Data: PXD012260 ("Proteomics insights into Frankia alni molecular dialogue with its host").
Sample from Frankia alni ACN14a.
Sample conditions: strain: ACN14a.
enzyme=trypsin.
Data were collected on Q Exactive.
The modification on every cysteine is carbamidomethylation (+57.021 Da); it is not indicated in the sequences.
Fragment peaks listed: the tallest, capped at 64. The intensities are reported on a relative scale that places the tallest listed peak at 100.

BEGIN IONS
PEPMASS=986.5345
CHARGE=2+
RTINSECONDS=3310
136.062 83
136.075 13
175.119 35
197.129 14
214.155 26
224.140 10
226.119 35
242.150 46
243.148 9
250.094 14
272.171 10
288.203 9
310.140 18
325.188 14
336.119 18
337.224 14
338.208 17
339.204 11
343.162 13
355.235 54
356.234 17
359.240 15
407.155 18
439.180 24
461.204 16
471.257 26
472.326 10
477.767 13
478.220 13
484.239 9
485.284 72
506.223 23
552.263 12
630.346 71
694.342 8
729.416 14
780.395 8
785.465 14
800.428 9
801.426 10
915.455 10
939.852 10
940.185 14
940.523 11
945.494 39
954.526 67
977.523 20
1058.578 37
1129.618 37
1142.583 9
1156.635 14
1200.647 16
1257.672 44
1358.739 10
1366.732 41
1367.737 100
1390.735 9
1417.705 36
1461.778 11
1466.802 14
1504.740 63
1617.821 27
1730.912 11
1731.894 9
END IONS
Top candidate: QLLLSCGAALCNAQLALR (0.90)
Precursor mass error: +7.6 ppm | Explained intensity: 38% | Backbone bonds with an ion: 14 of 17 | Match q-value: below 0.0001 | From protein: Nitroreductase domain-containing protein (FRAAL1586, Q0RQD4)
Annotated peaks: 175.119 -> y1; 214.155 -> a2; 224.140 -> b2-H2O; 242.150 -> b2; 288.203 -> y2; 337.224 -> b3-H2O; 338.208 -> b3-NH3; 355.235 -> b3; 359.240 -> y3; 472.326 -> y4; 785.465 -> y7; 945.494 -> y8; 977.523 -> prec-H2O 2+; 1058.578 -> y9; 1129.618 -> y10; 1200.647 -> y11; 1257.672 -> y12; 1417.705 -> y13; 1504.740 -> y14; 1617.821 -> y15; 1730.912 -> y16
Looks chimeric with: YGDAVVPLQLDVTDPAAAR/2 at m/z 986.01, with 336.119 -> b3; 407.155 -> b4; 485.284 -> y5; 506.223 -> b5; 800.428 -> y8; 915.455 -> y9; 1366.732 -> y13